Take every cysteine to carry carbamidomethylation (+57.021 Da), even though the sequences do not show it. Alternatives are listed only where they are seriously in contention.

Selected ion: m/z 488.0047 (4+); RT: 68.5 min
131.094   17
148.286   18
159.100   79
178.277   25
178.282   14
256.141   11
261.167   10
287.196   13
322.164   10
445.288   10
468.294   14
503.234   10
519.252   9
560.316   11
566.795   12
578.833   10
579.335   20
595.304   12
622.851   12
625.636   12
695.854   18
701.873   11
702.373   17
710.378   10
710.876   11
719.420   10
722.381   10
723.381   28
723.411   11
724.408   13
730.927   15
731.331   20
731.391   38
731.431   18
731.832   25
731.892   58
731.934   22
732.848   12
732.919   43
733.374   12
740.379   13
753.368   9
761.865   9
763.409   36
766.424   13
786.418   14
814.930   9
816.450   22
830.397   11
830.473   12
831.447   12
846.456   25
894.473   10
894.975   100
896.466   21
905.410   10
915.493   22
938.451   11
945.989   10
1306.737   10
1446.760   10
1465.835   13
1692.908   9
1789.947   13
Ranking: {"SRIADLPPANPDHIGGYR": "fairly high, 90%"}
PTMs: none
Molecular formula: C85H133N27O26
Precursor error: -0.9 ppm
Protein: Electrogenic aspartate/glutamate antiporter SLC25A12, mitochondrial (Slc25a12, Q8BH59)
Organism: Mus musculus
Measured neutral mass: 1947.990 Da
Order not shown by the fragments: S1-R2, I3-A4, L6-G15
Peak assignments: 159.10 [z1], 896.47 [c17^2], 695.85 [z13^2], 702.37 [y6], 786.42 [c15^2], 560.32 [c5], 322.16 [z2], 445.29 [c4], 261.17 [c2], 814.93 [c16^2], 753.37 [z14^2]

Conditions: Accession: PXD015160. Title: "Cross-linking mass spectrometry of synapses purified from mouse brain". The specimen is from Mus musculus. Sample details: material: hippocampal synaptosomes; treatment: DSSO cross-linking. Protease used: trypsin. Instrument: LTQ Orbitrap, ETD.